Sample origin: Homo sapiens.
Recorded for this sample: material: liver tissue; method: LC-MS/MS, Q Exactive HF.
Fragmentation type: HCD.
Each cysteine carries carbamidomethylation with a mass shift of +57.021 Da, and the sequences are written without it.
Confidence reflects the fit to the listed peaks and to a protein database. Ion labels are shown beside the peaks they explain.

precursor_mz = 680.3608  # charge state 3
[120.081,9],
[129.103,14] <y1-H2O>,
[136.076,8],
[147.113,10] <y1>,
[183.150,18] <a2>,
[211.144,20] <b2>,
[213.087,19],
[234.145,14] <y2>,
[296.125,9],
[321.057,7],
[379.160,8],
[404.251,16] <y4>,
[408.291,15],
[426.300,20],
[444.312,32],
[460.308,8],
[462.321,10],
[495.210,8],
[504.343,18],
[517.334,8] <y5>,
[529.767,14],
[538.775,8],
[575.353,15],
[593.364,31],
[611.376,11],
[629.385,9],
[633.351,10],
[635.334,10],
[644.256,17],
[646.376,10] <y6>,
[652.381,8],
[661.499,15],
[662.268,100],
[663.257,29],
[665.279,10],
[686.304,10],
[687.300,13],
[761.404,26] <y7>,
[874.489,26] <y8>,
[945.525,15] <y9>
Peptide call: PIIGNGGAPDTTALDELGLSK (highly likely)
Monoisotopic mass: 2038.0582 Da; Error: +1.1 ppm; Bond coverage: 9 of 20; Measured neutral mass: 2038.061 Da; Residues the ladder does not order: P1-I2, I3-T12, G18-L19